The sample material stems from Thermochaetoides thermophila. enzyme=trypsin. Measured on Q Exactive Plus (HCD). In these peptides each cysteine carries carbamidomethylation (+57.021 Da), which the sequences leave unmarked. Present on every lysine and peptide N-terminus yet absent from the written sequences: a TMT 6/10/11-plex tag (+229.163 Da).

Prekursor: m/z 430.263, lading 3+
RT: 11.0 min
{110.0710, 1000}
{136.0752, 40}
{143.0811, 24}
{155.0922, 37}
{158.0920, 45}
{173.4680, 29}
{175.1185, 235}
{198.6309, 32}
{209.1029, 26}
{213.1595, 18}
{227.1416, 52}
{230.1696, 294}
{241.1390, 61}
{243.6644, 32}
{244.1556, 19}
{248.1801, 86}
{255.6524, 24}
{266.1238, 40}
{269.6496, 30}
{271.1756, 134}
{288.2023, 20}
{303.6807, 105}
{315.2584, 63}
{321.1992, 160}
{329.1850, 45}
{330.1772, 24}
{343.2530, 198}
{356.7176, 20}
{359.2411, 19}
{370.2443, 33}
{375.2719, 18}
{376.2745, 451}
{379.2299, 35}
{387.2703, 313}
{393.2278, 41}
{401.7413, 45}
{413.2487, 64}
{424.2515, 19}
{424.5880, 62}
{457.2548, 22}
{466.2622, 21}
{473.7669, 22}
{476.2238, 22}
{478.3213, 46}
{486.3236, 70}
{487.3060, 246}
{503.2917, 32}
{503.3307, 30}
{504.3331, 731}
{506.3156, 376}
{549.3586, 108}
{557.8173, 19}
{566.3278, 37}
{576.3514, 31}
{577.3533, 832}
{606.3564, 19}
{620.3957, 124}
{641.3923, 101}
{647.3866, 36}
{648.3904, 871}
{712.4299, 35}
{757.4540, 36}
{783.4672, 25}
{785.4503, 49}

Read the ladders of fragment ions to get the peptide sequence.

The 3+ precursor ion, m/z 430.263, has neutral mass 1287.767 Da.

The y ladder begins at 19.018 (water plus a proton) and is read from the C-terminus:
y1 376.2745: +357.2567 = K(+229.16)
y2 504.3331: +128.0586 = Q
y3 641.3923: +137.0592 = H
y4 712.4299: +71.0376 = A
y5 783.4672: +71.0373 = A
Remaining mass between the last y ion and MH+: 505.31 = a gap consistent with L/I + Y, after taking off the terminal +229.16

b ladder from the N-terminus, baseline proton = 1.007:
b1 343.2530: +342.2457 = L/I with the terminal +229.16
b2 506.3156: +163.0626 = Y
b3 577.3533: +71.0377 = A
b4 648.3904: +71.0371 = A
b5 785.4503: +137.0599 = H
Last b -> MH+ - H2O (whole peptide): 485.31 = a gap consistent with K(+229.16) + Q

The matching peptide is LYAAHQK; 1287.771 Da is its calculated mass. The mass differences alone cannot distinguish L from I.

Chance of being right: 0.99
Ion assignments: imm H (110.0710); b4 (648.3904); b3 (577.3533); y2 (504.3331); y1 (376.2745); b2 (506.3156); tag ion (230.1696); y2-NH3 (487.3060); b1 (343.2530); y3^2 (321.1992); a4 (620.3957); a3 (549.3586); y3 (641.3923); y2-H2O (486.3236); a1 (315.2584); prec-NH3^3 (424.5880); b5 (785.4503); a2 (478.3213); b5^2 (393.2278); imm Y (136.0752); internal-HQ (266.1238); a5 (757.4540); y4 (712.4299); internal-AH (209.1029); y5 (783.4672); internal-AA (143.0811); b6^2 (457.2548); y6^2 (473.7669); y4^2 (356.7176); y2-NH3^2 (244.1556)